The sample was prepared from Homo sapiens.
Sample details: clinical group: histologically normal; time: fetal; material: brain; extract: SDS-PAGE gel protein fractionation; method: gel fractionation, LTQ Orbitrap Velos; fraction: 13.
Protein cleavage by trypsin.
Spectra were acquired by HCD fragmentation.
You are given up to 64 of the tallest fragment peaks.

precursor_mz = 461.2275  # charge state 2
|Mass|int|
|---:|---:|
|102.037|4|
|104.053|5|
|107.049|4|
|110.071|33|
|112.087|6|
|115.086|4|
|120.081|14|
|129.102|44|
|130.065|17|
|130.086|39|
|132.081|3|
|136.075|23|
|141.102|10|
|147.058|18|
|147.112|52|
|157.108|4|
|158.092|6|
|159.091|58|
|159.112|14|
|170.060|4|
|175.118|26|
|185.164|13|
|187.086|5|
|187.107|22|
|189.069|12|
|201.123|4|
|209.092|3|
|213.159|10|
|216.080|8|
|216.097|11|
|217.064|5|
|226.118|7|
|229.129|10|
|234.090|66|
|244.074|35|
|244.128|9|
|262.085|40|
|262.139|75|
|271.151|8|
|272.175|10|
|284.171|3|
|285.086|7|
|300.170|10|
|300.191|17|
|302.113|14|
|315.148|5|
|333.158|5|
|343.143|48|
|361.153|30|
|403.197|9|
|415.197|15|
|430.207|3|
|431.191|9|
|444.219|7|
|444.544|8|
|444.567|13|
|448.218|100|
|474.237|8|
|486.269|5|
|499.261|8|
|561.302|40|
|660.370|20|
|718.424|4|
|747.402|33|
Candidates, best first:
1. (carb)-MSVIWDK (prob. 99%)
Molecular formula: C41H64N10O12S
Share of listed intensity explained: 75%
Measured neutral mass: 920.440 Da
Explained peaks:
y1: 147.112
y2: 262.139
y3: 448.218
y4: 561.302
y5: 660.370
y6: 747.402
b2: 262.085
b3: 361.153
b4: 474.237
y1-H2O: 129.102
y1-NH3: 130.086
y2-H2O: 244.128
y3-H2O: 430.207
y3-NH3: 431.191
b2-H2O: 244.074
b3-H2O: 343.143
a1: 147.058
a2: 234.090
a3: 333.158
internal-SV-CO: 159.112
internal-VI-CO: 185.164
internal-SV: 187.107
internal-VI: 213.159
internal-IW-CO: 272.175
internal-IW: 300.170
internal-SVI: 300.191
internal-WD: 302.113
internal-IWD: 415.197
internal-SVIW: 486.269
imm(M): 104.053
imm(W): 159.091